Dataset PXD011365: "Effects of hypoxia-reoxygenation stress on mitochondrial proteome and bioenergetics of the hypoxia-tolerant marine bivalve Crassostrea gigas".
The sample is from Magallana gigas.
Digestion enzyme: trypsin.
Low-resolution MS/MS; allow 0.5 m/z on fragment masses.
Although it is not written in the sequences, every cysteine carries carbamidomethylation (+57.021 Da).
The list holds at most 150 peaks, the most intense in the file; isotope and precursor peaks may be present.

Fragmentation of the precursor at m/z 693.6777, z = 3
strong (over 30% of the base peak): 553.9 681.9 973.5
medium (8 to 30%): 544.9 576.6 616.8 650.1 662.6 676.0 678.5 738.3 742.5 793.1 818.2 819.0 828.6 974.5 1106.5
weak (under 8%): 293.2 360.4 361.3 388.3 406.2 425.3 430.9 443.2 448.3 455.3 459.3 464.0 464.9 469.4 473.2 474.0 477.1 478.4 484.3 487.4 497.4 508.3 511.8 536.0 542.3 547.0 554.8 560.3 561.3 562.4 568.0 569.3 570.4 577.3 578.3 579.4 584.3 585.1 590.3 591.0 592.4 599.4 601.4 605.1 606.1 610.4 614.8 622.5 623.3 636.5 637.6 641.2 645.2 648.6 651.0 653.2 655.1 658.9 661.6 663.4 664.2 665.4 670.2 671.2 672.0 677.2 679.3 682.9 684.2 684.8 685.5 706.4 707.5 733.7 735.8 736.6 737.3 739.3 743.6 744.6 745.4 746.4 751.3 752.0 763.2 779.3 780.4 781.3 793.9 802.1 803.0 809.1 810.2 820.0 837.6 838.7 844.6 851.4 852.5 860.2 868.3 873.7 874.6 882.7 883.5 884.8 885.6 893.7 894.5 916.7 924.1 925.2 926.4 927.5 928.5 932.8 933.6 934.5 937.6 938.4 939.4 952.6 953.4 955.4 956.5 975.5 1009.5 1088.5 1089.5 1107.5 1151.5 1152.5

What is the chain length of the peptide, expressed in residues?
Its length is 18 residues.

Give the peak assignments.
y4 at 623.3, y5 at 738.3, y6 at 851.4, y7 at 952.6, y9 at 1106.5, y9^2+ at 553.9, b3 at 406.2, b4 at 477.1, b5 at 578.3, b6 at 706.4, b9 at 973.5, y9-H2O^2+ at 544.9, y13-H2O^2+ at 742.5, y14-H2O^2+ at 793.1, y15-H2O^2+ at 828.6, b13-H2O^2+ at 662.6, b5 isotope at 579.4, b6 isotope at 707.5, y5 isotope at 739.3, y6 isotope at 852.5, b9 isotope at 974.5, y9 isotope at 1107.5

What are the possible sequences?
EYIATQGPIPGTIDDFWR
Conf.: very high

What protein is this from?
protein-tyrosine-phosphatase (A0A8W8J6W9), residues 1446 to 1463; number of other genes with the same peptide: 2.

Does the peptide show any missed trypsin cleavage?
No site was missed.

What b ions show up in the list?
b3, b4, b5, b6 and b9.